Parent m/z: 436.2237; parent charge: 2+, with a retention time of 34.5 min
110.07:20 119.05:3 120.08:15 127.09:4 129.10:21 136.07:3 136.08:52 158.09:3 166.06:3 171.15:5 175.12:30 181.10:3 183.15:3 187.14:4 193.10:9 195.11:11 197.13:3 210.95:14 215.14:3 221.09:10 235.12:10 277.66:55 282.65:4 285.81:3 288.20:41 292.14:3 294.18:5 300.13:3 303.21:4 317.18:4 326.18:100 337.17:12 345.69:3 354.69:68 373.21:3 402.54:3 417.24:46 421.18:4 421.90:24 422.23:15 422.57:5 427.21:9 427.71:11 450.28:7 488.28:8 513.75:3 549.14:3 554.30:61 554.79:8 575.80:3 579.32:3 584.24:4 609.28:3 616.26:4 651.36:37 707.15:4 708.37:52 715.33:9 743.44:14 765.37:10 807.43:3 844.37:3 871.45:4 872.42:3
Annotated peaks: y1 +R = 175.12, y2 +I = 288.20, y3 +E = 417.24, y4 +H = 554.30, y4++ = 277.66, y5 +P = 651.36, y5++ = 326.18, y6 +G = 708.37, y6++ = 354.69, b2 +YG = 221.09, b5 +PHE = 584.24, y1-NH3 = 158.09, y5-H2O++ = 317.18, y6-H2O++ = 345.69, b3-H2O = 300.13, a2 = 193.10, p-NH3++ = 427.71, p = 871.45, internal-PH = 235.12, internal-GPH = 292.14, internal-GPHE = 421.18, immonium H = 110.07, immonium Y = 136.08
Proposed peptide: YGPHEIR, 0.99
PTMs: none | Chemical formula: C39H58N12O11 | Calculated mass: 870.4348 Da | Mass error: -2.2 ppm | Matched intensity: 70% | Protein: Exosome complex component RRP41 (EXOSC4, Q9NPD3) | Residues: 53-59 | Organism: Homo sapiens

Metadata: Organism(s): Homo sapiens. Fragmentation used: HCD.